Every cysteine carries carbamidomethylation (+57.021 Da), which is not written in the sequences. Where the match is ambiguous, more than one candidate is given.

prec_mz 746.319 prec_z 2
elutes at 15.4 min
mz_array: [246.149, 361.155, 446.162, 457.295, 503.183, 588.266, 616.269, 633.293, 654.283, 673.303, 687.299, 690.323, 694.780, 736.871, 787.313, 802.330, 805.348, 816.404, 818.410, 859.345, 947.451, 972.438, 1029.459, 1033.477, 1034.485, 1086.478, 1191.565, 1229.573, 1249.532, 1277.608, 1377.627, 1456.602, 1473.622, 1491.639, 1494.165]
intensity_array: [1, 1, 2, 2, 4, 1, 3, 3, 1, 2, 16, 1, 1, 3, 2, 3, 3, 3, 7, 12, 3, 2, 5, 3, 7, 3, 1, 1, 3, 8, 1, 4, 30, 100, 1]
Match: QGGYGGLGDPNDDAR, probability 99%
Modified residues: none; Chemical formula: C60H90N20O25; Matched intensity: 66%; Bonds covered: 7 of 14; Species: Periconia digitata; Stretches of unproven order: Q1-G3, P10-R15
Peak annotations: 446.16 (b5-NH3); 503.18 (b6-NH3); 616.27 (b7-NH3); 633.29 (b7); 673.30 (b8-NH3); 687.30 (y6); 690.32 (b8); 802.33 (y7); 805.35 (b9); 859.35 (y8); 972.44 (y9); 1029.46 (y10); 1086.48 (y11); 1249.53 (y12); 1491.64 (precursor)

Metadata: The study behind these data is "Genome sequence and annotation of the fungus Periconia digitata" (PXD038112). Source organism: Periconia digitata. Mycelium ground in liquid nitrogen, sequential Tris/NaCl/urea/guanidine extraction, reduction, alkylation, trypsin digestion, C18 cleanup; nanoUHPLC timsTOF Pro PASEF DDA, Aurora C18 column, 57 min gradient. Recorded for this sample: strain: Y3 (CNCM I-4278); material: mycelium. Proteins were digested with trypsin. Spectra from timsTOF Pro.